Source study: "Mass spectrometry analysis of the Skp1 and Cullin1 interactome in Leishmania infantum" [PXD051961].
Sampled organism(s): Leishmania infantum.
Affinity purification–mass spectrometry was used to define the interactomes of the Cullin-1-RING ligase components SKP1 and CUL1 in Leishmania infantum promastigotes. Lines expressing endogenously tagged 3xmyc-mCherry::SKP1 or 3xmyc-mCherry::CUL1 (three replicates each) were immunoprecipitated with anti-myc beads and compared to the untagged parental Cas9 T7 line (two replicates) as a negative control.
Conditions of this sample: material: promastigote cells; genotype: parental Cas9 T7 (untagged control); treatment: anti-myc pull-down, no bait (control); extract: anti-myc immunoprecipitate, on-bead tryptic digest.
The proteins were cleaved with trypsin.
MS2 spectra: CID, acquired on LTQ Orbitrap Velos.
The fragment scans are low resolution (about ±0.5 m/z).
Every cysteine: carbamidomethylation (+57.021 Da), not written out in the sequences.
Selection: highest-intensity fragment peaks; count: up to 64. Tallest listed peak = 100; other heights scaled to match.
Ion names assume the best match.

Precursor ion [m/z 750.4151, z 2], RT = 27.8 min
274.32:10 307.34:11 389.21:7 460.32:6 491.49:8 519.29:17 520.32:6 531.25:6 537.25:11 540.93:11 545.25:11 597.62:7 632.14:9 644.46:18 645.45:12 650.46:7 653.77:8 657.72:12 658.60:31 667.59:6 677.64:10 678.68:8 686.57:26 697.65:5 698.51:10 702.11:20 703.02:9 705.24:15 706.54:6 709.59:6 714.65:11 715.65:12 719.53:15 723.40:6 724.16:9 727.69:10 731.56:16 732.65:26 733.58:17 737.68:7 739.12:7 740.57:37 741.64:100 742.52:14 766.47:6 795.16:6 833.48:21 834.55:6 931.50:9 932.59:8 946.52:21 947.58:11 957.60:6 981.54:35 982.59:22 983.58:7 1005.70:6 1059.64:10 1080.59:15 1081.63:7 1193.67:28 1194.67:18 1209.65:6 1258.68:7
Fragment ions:
- 274.32: y2
- 389.21: y3
- 460.32: y4
- 531.25: y5
- 632.14: y6
- 719.53: y7
- 833.48: y8
- 946.52: y9
- 1059.64: y10
- 1258.68: y12
- 686.57: y13(2+)
- 667.59: b6
- 537.25: b5-NH3
- 650.46: b6-NH3
- 1209.65: b12-NH3
- 741.64: parent-H2O(2+)
- 834.55: y8 iso1
- 947.58: y9 iso1
Leading candidate: QLAQLLNSTAADVR [0.99]
Mods: none
Calculated monoisotopic mass: 1498.8104 Da
Error: +3.5 ppm
Protein: Carbamoyl phosphate synthase arginine-specific large chain (LINF_160011200, A0A6L0WXK5)
Measured neutral mass: 1498.816 Da
Residues whose order the peaks leave open: A3-Q4, V13-R14